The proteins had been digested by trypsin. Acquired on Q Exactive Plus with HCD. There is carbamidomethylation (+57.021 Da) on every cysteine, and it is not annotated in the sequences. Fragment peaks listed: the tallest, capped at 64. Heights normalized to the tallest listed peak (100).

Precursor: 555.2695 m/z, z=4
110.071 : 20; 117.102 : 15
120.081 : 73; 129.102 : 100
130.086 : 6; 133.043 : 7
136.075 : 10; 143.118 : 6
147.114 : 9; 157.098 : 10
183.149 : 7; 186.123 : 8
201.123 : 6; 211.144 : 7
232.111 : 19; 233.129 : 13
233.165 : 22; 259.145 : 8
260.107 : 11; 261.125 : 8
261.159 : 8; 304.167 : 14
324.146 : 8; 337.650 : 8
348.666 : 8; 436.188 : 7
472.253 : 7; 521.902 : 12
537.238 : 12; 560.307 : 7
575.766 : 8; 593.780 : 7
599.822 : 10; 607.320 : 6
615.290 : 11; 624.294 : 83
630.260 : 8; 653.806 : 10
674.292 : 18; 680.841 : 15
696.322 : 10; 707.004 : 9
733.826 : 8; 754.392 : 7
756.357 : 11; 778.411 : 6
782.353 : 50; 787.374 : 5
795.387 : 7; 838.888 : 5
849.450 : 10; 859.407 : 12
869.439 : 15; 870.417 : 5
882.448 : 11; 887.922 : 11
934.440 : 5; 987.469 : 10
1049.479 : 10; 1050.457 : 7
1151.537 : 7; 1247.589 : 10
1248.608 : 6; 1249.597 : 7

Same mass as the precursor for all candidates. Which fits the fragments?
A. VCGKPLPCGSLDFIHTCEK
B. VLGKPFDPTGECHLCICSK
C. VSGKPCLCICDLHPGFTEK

A, VCGKPLPCGSLDFIHTCEK.

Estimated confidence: high
Ion assignments:
ion	m/z
y1-H2O	129.10
immonium F	120.08
y13(2+)	782.35
immonium H	110.07
a2	232.11
y5	674.29
y4	537.24
y13(3+)	521.90
b2	260.11
y8	1049.48
y11(2+)	653.81
y1	147.11
y18(3+)	707.00
y5(2+)	337.65
y12(2+)	733.83
internal-PCGSLD	630.26
y10	1249.60
immonium C(cam)	133.04
y3	436.19
y1-NH3	130.09
y6	787.37
y7	934.44
y14(2+)	838.89